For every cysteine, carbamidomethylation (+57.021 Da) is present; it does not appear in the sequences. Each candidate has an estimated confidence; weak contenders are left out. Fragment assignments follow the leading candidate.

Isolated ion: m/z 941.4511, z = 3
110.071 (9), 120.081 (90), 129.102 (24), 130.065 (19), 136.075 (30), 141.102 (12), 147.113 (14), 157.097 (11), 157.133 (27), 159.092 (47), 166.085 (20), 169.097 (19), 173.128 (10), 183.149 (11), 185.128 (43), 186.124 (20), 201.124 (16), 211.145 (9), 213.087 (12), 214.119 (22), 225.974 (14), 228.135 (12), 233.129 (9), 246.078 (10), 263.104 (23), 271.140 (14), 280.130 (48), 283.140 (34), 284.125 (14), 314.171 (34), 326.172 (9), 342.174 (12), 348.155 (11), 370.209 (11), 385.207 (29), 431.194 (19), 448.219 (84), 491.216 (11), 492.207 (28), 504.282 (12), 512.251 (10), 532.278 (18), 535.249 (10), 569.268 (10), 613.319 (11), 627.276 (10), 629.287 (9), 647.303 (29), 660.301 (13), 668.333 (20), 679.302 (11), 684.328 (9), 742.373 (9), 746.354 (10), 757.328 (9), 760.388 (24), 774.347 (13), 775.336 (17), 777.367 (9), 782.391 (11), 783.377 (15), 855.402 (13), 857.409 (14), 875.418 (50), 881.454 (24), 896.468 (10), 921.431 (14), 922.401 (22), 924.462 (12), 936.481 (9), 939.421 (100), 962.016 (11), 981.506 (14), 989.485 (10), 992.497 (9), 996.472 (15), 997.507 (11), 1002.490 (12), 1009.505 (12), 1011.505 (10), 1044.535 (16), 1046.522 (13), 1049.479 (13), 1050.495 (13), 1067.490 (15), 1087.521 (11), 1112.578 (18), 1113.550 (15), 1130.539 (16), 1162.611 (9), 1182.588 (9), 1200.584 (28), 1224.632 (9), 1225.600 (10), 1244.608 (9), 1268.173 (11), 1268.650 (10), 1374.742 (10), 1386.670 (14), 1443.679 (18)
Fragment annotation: y1 +F (166.09); y2 +N (280.13); y4 +PA (448.22); y5 +S (535.25); y7 +SG (679.30); y9 +PY (939.42); y10 +Q (1067.49); b2 +AL (185.13); b3 +E (314.17); b4 +A (385.21); b5 +F (532.28); b6 +D (647.30); b7 +L (760.39); b8 +D (875.42); b11 +PDL (1200.58); b12 +W (1386.67); b13 +G (1443.68); y2-NH3 (263.10); y4-NH3 (431.19); y9-NH3 (922.40); y10-H2O (1049.48); b6-H2O (629.29); b7-H2O (742.37); b8-H2O (857.41); a2 (157.13); a5 (504.28); int(GV-CO) (129.10); int(PA-CO) (141.10); int(GV) (157.10); int(PA) (169.10); int(VN-CO) (186.12); int(DP) (213.09); int(VN) (214.12); int(VQ) (228.14); int(GVN) (271.14); int(PAN) (283.14); int(LDP) (326.17); int(EAF) (348.16); int(GVNV) (370.21); int(FDLD) (491.22); int(PYSGS) (492.21); int(PDLW) (512.25); int(PDLWG) (569.27); imm(F) (120.08); imm(Y) (136.08); imm(W) (159.09)
Possible sequences:
1) ALEAFDLDPDLWGVNVQPYSGSPANF [almost certain]
PTMs: none; Chemical formula: C130H184N30O41; Backbone bonds with an ion: 17 of 25; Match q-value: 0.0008; Observed mass: 2821.331 Da; Termini: one end was not made by the enzyme

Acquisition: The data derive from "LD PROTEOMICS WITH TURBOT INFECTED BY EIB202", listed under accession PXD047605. Biological source: Scophthalmus maximus. Conditions of this sample: material: liver lipid droplets; time: 48 hours post-injection; treatment: PBS injection (control). Enzyme: trypsin. Mass spectrometer: Q Exactive HF. Fragmentation method: HCD.